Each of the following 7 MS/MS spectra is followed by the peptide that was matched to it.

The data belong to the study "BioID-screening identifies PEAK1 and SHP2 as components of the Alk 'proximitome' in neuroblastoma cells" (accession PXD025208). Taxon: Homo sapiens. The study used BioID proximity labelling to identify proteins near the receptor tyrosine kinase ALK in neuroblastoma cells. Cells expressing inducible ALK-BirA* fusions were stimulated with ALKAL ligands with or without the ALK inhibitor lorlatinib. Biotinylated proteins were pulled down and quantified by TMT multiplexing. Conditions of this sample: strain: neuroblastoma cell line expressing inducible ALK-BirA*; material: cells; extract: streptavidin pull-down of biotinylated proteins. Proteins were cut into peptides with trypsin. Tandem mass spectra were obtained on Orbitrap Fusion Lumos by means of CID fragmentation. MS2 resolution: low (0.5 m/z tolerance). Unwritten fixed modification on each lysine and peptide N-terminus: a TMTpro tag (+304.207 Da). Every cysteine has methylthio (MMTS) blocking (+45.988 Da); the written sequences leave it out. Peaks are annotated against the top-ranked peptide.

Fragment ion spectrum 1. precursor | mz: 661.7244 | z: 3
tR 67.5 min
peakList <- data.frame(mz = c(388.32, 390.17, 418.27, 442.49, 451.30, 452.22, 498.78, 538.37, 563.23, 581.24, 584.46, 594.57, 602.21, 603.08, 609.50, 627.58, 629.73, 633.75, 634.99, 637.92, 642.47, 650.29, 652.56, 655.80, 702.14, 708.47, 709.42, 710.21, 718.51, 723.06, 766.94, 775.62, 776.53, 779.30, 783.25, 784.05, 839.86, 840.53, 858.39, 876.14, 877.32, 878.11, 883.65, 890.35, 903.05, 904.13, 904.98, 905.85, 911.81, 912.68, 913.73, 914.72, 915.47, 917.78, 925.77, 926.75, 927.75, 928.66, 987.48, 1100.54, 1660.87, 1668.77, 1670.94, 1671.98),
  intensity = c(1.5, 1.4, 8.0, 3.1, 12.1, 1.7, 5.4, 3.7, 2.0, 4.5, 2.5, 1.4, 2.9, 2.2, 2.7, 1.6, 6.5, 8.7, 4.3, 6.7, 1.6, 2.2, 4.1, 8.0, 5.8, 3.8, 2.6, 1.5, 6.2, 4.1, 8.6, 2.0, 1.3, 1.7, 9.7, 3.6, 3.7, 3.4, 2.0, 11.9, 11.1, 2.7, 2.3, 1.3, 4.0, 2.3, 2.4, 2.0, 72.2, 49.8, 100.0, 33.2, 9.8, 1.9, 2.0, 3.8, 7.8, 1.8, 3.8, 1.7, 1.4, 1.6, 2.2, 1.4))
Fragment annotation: 418.27: b1 | 442.49: y2++ | 451.30: y1 | 452.22: y1 13C | 498.78: y3++ | 581.24: b2 | 655.80: precursor-H2O+++ | 766.94: b7++ | 783.25: y7++ | 858.39: b4 | 883.65: y2 | 987.48: b5 | 1100.54: b6
Proposed sequence: LYCQELKK
Chance of being right: 90%
Not ruled out: n/a

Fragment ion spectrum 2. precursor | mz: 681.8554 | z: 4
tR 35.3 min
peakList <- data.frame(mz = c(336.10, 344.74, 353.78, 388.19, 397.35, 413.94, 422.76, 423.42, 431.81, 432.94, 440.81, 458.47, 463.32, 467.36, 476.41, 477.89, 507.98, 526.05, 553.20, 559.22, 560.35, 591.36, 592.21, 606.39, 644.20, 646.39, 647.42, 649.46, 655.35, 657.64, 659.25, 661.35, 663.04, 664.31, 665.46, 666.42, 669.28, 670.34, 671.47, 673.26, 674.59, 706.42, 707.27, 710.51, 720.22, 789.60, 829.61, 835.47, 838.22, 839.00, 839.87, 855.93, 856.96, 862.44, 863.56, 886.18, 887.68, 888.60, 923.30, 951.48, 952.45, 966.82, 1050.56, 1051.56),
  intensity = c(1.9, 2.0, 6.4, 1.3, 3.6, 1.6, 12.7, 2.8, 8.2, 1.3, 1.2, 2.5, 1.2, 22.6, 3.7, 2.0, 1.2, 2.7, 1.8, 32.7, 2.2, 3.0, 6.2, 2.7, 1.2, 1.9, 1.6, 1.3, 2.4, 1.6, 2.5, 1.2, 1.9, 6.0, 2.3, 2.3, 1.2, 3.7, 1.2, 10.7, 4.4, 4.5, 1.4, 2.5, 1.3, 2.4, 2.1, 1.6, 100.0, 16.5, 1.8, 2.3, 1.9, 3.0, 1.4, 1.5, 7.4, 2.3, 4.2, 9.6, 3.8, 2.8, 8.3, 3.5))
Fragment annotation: 559.22: y16+++ | 591.36: b3 | 606.39: y11++ | 670.34: y6-NH3 | 671.47: y6-NH3 13C | 706.42: b4 | 707.27: b4 13C | 710.51: y13++ | 789.60: y15++ | 838.22: y16++ | 862.44: b6-H2O | 863.56: b6-H2O 13C | 887.68: y17++ | 951.48: b7 | 952.45: b7 13C | 1050.56: b8 | 1051.56: b8 13C
Proposed sequence: GTQDSSAVPSAAHQEAPVTSRPAR
Chance of being right: 99%
Not ruled out: n/a

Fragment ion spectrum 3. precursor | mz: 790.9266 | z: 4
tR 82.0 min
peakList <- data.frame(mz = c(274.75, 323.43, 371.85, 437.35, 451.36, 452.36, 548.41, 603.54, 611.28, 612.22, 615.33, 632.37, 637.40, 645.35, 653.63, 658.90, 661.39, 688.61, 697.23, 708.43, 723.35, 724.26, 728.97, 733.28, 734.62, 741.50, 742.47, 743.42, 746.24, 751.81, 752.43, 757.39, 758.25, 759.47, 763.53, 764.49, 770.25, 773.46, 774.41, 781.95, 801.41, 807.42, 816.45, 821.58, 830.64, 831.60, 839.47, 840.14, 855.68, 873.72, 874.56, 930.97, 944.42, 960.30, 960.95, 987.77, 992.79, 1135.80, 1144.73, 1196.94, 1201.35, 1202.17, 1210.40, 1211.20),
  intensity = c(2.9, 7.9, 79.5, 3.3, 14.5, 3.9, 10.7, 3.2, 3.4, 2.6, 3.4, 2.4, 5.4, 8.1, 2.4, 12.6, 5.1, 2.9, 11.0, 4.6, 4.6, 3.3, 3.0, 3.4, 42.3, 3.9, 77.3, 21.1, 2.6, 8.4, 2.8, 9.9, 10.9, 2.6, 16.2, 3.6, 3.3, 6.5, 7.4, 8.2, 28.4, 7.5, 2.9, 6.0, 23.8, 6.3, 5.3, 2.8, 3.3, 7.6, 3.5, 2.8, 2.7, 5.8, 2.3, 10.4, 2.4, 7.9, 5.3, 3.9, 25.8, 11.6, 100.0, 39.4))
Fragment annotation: 274.75: y2++ | 371.85: y4++ | 437.35: y5++ | 451.36: y1 | 452.36: y1 13C | 548.41: y2 | 645.35: y3 | 723.35: b11++ | 742.47: y4 | 743.42: y4 13C | 830.64: b13++ | 930.97: b15++ | 987.77: b16++ | 1144.73: b19++ | 1201.35: b20-H2O++ | 1210.40: b20++
Proposed sequence: LVACAQSGHEVTLSNLNLSMPPPK
Chance of being right: 90%
Not ruled out: n/a

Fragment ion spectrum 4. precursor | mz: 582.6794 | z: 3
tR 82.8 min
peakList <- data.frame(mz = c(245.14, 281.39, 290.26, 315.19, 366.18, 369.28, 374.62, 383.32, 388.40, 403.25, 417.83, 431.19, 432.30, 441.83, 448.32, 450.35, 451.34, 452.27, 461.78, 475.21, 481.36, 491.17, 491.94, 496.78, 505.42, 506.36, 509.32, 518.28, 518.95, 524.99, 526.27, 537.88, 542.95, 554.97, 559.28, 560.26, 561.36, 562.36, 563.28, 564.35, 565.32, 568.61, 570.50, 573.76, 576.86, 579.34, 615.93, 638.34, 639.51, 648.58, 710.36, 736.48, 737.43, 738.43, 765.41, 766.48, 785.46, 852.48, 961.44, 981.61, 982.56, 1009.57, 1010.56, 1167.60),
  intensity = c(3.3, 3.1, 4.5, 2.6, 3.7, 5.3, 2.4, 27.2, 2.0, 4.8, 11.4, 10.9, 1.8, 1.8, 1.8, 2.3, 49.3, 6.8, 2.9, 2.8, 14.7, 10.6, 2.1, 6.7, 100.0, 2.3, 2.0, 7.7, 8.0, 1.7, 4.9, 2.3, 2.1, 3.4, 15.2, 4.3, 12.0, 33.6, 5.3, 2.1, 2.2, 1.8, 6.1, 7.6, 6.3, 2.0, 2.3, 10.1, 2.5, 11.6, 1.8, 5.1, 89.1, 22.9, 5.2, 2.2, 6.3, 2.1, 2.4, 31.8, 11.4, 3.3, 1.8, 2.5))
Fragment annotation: 290.26: y2++ | 369.28: b4++ | 383.32: y3++ | 417.83: b5++ | 451.34: y1 | 452.27: y1 13C | 475.21: b2 | 491.17: b6++ | 505.42: y5++ | 554.97: y6++ | 561.36: y2-H2O | 562.36: y2-NH3 | 563.28: y2-NH3 13C | 579.34: y2 | 638.34: b3 | 648.58: b8++ | 737.43: b4 | 738.43: b4 13C | 765.41: y3 | 766.48: y3 13C | 981.61: b6 | 982.56: b6 13C | 1009.57: y5 | 1010.56: y5 13C | 1167.60: b7
Proposed sequence: AVYVPFWQK
Chance of being right: 99%
Not ruled out: n/a

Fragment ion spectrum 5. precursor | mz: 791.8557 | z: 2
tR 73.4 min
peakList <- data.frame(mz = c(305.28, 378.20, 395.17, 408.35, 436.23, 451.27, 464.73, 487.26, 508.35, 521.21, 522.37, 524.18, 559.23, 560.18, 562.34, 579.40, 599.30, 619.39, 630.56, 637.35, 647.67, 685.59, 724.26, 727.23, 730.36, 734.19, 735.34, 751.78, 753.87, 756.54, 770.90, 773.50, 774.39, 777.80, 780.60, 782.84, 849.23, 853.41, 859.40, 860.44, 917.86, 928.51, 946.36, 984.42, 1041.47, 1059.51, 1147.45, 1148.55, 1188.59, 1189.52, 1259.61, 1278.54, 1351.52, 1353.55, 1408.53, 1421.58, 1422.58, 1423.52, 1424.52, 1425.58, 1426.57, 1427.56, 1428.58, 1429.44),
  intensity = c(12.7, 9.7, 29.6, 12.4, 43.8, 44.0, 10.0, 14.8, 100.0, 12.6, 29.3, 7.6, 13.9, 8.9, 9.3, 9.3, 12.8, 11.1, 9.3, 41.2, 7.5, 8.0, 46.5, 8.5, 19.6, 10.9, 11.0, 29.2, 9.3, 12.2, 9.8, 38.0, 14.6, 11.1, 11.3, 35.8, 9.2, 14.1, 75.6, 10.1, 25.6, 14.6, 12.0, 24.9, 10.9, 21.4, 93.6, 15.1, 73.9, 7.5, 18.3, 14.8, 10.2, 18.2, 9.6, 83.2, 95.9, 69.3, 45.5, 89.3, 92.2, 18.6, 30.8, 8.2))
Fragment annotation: 378.20: y3-NH3 | 395.17: y3 | 408.35: a1 | 436.23: b1 | 524.18: y4 | 599.30: b2 | 637.35: y5 | 724.26: y6 | 730.36: b3 | 782.84: precursor-H2O++ | 853.41: y7 | 859.40: b4 | 860.44: b4 13C | 928.51: b5-H2O | 946.36: b5 | 984.42: y8 | 1041.47: b6-H2O | 1059.51: b6 | 1147.45: y9 | 1148.55: y9 13C | 1188.59: b7 | 1189.52: b7 13C | 1259.61: b8 | 1408.53: b9
Proposed sequence: MYMESLEACR
Chance of being right: 99%
Not ruled out: n/a

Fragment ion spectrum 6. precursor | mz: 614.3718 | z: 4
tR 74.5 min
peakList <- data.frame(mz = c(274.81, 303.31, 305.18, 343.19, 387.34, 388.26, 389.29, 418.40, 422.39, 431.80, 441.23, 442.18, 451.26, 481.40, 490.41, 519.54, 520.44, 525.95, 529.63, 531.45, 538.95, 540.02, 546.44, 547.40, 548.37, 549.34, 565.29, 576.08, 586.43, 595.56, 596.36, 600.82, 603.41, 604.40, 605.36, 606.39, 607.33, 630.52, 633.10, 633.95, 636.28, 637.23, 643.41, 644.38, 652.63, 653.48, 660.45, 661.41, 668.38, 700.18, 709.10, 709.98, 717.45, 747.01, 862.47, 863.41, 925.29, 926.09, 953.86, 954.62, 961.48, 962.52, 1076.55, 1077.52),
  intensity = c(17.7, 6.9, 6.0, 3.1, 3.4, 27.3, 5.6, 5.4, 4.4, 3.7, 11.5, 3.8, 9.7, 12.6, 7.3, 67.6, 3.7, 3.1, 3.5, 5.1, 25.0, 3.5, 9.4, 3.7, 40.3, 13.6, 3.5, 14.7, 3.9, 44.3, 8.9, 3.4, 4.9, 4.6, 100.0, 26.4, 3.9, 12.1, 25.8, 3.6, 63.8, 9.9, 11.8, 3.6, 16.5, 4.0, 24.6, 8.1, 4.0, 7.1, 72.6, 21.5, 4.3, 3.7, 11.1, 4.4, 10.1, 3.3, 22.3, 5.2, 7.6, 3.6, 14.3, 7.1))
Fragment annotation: 274.81: y2++ | 303.31: y3++ | 418.40: b1 | 451.26: y1 | 481.40: b6++ | 519.54: y4++ | 538.95: b7++ | 548.37: y2 | 549.34: y2 13C | 576.08: y5++ | 595.56: b8++ | 605.36: y3 | 606.39: y3 13C | 633.10: y6++ | 636.28: b3 | 637.23: b3 13C | 643.41: b9-H2O++ | 652.63: b9++ | 709.10: b10++ | 747.01: y8++ | 862.47: b5 | 863.41: b5 13C | 925.29: b11++ | 953.86: b12++ | 961.48: b6 | 962.52: b6 13C | 1076.55: b7 | 1077.52: b7 13C
Proposed sequence: ISMPEVDLNLKGPK selected as M+1
Chance of being right: 85%
Not ruled out: anything else, 15%

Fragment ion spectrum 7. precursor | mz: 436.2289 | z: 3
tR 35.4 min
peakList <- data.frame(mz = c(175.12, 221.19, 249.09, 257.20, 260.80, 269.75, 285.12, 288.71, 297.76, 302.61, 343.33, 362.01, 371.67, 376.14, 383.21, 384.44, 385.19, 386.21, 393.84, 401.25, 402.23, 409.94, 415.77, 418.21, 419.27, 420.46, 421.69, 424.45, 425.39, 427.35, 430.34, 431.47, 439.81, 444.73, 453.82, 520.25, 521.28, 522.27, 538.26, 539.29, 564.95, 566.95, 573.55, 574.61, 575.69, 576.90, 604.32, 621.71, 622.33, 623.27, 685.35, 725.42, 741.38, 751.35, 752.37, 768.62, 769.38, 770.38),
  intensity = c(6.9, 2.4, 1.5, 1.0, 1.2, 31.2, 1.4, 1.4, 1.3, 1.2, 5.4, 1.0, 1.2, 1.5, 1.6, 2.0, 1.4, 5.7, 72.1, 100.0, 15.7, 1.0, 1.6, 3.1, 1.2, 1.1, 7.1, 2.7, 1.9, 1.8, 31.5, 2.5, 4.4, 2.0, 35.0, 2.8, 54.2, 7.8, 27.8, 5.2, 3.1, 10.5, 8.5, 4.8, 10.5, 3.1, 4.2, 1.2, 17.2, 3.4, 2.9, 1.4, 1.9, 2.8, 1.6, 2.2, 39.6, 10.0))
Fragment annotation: 175.12: y1 | 269.75: y4++ | 343.33: y5++ | 393.84: y6++ | 401.25: y3 | 402.23: y3 13C | 430.34: precursor-H2O+++ | 453.82: b5++ | 520.25: y4-H2O | 521.28: b2 | 522.27: b2 13C | 538.26: y4 | 539.29: y4 13C | 566.95: b7++ | 604.32: b3-H2O | 622.33: b3 | 623.27: b3 13C | 685.35: y5 | 751.35: b4-H2O | 752.37: b4-H2O 13C | 769.38: b4 | 770.38: b4 13C
Proposed sequence: TDTFHPER
Chance of being right: 99%
Not ruled out: n/a